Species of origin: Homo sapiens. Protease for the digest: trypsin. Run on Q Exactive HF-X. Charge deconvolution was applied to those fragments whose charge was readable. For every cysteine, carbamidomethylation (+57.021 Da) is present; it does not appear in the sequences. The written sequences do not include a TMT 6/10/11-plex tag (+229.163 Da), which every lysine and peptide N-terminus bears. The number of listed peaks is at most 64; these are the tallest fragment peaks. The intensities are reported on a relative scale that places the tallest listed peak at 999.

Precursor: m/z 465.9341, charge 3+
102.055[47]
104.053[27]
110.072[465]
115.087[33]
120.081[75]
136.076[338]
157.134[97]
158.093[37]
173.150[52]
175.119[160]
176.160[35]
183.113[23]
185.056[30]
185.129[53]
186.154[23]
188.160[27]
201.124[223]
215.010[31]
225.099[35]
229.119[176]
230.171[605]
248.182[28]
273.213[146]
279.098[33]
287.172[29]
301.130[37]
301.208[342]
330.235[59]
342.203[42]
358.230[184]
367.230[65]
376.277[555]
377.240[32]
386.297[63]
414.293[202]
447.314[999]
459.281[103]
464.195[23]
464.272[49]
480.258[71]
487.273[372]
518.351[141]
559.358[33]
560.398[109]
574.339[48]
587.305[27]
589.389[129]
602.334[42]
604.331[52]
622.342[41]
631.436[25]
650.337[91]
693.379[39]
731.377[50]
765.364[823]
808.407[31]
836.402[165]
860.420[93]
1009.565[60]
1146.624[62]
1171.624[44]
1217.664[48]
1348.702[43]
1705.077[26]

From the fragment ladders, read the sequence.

The precursor has m/z 465.9341 and charge 3+, which gives a neutral mass of 1394.780 Da.

y series (read from the C-terminus; start 19.018, water plus a proton):
y1 376.277: +357.259 = K(+229.16)
y2 447.314: +71.037 = A
y3 560.398: +113.084 = L/I
y4 631.436: +71.038 = A
The gap from the last y ion to the whole peptide (MH+) is 764.35, which corresponds to an unassigned stretch

b series (read from the N-terminus; start 1.007, a proton):
b1 358.230: +357.223 = Q with the terminal +229.16
b2 487.273: +129.043 = E
b3 650.337: +163.064 = Y
b4 765.364: +115.027 = D
b5 836.402: +71.038 = A
The last b ion falls 541.38 short of MH+ minus water, which corresponds to an unassigned stretch

Peptide match QEYDALAK; calc. mass 1394.781 Da. These steps cannot tell L from I.

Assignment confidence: near certain
Peaks accounted for: 447.314 (y2), 765.364 (b4), 230.171 (whole tag), 376.277 (y1), 487.273 (b2), 136.076 (imm. Y), 358.230 (b1), 836.402 (b5), 560.398 (y3), 459.281 (a2), 157.134 (internal AL-CO), 650.337 (b3), 330.235 (a1), 185.129 (internal AL), 102.055 (imm. E), 622.342 (a3), 279.098 (internal YD), 808.407 (a5), 631.436 (y4)